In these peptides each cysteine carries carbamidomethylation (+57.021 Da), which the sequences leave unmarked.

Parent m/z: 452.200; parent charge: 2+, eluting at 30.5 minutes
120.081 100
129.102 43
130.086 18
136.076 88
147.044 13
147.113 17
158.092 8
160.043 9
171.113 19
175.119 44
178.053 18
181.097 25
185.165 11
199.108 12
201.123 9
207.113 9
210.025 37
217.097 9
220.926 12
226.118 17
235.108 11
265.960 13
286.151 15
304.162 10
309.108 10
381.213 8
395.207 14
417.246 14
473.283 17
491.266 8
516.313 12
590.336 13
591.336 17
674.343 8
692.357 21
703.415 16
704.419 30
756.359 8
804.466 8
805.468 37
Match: M[+15.9949]LDM[+15.9949]SFK (very likely)
PTMs: oxidation on M1 and oxidation on M4
Monoisotopic mass: 902.3878 Da
Backbone bonds with an ion: 3 of 6
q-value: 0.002
Source protein: Nesprin-2 (SYNE2, Q8WXH0)
Location: 1383-1389
Taxon: Homo sapiens
Measured neutral mass: 902.385 Da
Marked peaks: {"147.113": "y1 +K", "381.213": "y3 +SF", "756.359": "y6 +LDM[+15.9949]", "129.102": "y1-H2O", "130.086": "y1-NH3", "692.357": "y6-CH4SO", "120.081": "immonium F"}

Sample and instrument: The analysed material came from Homo sapiens. Sample details: material: oocyte (single cell); time: germinal vesicle stage; treatment: none (immature). Proteins were digested with trypsin. Which instrument and fragmentation? Q Exactive HF and HCD.